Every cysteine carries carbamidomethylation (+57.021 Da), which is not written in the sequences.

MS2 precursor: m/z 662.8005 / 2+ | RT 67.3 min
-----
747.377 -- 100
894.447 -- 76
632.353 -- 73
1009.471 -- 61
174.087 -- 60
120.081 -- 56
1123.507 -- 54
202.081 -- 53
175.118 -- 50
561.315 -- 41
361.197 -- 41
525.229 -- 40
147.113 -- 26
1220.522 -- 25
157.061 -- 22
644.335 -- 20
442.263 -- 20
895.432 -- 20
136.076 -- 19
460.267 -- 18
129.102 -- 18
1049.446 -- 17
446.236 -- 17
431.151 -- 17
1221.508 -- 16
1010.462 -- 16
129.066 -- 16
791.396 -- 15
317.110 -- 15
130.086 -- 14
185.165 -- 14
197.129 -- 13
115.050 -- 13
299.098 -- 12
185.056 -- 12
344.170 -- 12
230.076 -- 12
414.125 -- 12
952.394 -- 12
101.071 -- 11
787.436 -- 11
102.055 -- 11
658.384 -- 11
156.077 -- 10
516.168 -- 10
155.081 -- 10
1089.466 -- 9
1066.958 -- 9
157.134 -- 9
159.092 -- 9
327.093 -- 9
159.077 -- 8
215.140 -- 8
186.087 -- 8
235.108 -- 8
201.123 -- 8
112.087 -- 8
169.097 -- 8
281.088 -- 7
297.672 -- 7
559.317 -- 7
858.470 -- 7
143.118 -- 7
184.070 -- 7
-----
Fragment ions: 175.12 y1; 361.20 y2; 460.27 y3; 561.32 y4; 632.35 y5; 747.38 y6; 894.45 y7; 1009.47 y8; 1123.51 y9; 202.08 b2; 431.15 b4; 344.17 y2-NH3; 184.07 b2-H2O; 185.06 b2-NH3; 299.10 b3-NH3; 414.13 b4-NH3; 174.09 a2; 201.12 internal TV; 230.08 internal ND; 317.11 internal SND; 112.09 R-NH3 immonium; 120.08 F immonium; 159.09 W immonium
Best match: NSNDFDATVWR
Probability correct: 99%
Modified residues: none
Chemical formula: C57H81N17O20
Error: +1.6 ppm
Share of listed intensity explained: 59%
Bond coverage: 9 of 10
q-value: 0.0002
Order taken from the database: N1-S2

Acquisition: This sample is of Marchantia polymorpha origin. Conditions of this sample: run type: fraction series; material: thallus with rhizoids; pooled conditions: Tak-1, Tak-2, Mpfer-1, Mpmri-1; extract: strong cation exchange fractionation; fraction: SCX fraction 6. Protease used: trypsin. The measurements used Q Exactive Plus as the mass spectrometer and HCD for fragmentation.